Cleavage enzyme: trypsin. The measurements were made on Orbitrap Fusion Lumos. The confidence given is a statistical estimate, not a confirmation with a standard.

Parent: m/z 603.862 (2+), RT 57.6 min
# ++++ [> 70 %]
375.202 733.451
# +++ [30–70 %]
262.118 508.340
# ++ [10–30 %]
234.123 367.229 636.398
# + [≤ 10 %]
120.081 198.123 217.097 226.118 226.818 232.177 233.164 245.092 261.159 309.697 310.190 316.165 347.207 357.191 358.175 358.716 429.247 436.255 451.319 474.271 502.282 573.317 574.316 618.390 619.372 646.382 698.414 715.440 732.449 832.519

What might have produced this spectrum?
- NFLVPQGK[TMTpro] (confidence 99%)

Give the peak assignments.
733.451 = y_4, 375.202 = b_3, 262.118 = b_2, 508.340 = y_2, 234.123 = a_2, 367.229 = y_4 2+, 636.398 = y_3, 357.191 = b_3-H2O, 358.716 = y_4-NH3 2+, 451.319 = y_1, 832.519 = y_5, 619.372 = y_3-NH3, 226.118 = int(PQ), 358.175 = b_3-NH3, 347.207 = a_3, 715.440 = y_4-H2O, 198.123 = int(PQ-CO), 245.092 = b_2-NH3, 120.081 = immonium F, 261.159 = int(FL), 474.271 = b_4, 618.390 = y_3-H2O, 233.164 = int(FL-CO)

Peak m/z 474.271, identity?
m/z 474.271 is identified as b_4, representing the first 4 residues (NFLV), charge 1+.